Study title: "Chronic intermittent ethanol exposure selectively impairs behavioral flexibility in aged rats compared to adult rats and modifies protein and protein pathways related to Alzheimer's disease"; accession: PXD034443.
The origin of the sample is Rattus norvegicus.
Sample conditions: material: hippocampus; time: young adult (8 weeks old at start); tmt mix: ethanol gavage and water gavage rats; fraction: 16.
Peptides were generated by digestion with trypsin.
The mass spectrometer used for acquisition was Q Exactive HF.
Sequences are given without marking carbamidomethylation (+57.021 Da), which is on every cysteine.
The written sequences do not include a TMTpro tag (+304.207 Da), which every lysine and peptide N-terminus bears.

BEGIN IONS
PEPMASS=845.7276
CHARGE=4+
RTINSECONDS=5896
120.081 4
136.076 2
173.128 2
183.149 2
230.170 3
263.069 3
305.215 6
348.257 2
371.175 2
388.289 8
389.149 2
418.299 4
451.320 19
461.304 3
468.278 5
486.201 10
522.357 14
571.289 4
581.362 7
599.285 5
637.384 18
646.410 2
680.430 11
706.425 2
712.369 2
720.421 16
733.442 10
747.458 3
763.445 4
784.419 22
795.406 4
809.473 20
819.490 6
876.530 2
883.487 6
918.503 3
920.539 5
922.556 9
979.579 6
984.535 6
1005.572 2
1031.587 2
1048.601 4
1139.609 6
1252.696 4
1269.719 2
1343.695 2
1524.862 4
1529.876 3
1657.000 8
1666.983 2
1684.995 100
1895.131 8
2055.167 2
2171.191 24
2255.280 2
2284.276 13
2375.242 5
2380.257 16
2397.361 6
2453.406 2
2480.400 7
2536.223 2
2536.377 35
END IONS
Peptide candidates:
1. YLVELGCIKPLCDLLTVM(ox)DAK	near certain, 99%
Modified residues: oxidation on M18; Molecular formula: C133[13C]21H258N28[15N]6O42S3; Precursor mass error: +0.8 ppm; Intensity explained: 64%; Backbone bonds with an ion: 17 of 20; Precursor neutral mass: 3378.881 Da
Fragment annotation: b9 = 1685.00; y4 = 784.42; b4 = 809.47; y1 = 451.32; y3 = 637.38; y4-64 = 720.42; y2 = 522.36; b3 = 680.43; internal PLCD = 486.20; b5 = 922.56; b11 = 1895.13; a9 = 1657.00; b2 = 581.36; y5 = 883.49; tag ion = 305.22; y6 = 984.54; b6 = 979.58; b7 = 1139.61; y5-64 = 819.49; y6-64 = 920.54; internal PLCDL = 599.29; b1 = 468.28; internal GCIK = 763.45; b8 = 1252.70; internal M(ox)D = 263.07; internal PLC = 371.18; internal CIK = 706.43; b12 = 2055.17; b9-18 = 1666.98; internal LCD = 389.15; internal PLCDLL = 712.37; immonium Y = 136.08